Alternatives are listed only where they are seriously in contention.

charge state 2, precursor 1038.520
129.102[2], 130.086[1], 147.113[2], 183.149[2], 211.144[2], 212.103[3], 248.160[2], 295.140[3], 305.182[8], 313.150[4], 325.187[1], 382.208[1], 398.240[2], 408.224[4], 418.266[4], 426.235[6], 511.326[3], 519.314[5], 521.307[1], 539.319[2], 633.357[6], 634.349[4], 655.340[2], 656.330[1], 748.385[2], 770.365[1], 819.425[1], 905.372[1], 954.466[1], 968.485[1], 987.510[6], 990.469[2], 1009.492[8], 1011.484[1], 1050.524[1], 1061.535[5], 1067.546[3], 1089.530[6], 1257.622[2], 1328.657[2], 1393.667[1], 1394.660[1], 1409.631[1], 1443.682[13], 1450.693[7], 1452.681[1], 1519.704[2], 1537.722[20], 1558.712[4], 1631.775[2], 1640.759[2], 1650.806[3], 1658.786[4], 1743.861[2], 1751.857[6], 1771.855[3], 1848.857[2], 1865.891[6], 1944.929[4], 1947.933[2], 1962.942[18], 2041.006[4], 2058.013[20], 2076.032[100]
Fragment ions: -
Likeliest peptide: not identified
Neutral mass: 2075.025 Da

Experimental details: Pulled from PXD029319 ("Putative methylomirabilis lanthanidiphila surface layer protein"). The sample originates from Candidatus Methylomirabilis lanthanidiphila. The study asks what gives Methylomirabilis lanthanidiphila its polygonal cell shape and identifies its surface layer (S-layer) protein. S-layer patches were enriched from an anaerobic methane-oxidizing bioreactor enrichment culture by SDS boiling and ultracentrifugation, then digested in solution and analysed by shotgun proteomics, including a check for glycosylation. Experimental condition: material: enriched S-layer patches from bioreactor enrichment culture; medium: nitrite mineral medium with methane; extract: S-layer enrichment (SDS boiling, ultracentrifugation). enzyme=trypsin. Which instrument? Q Exactive.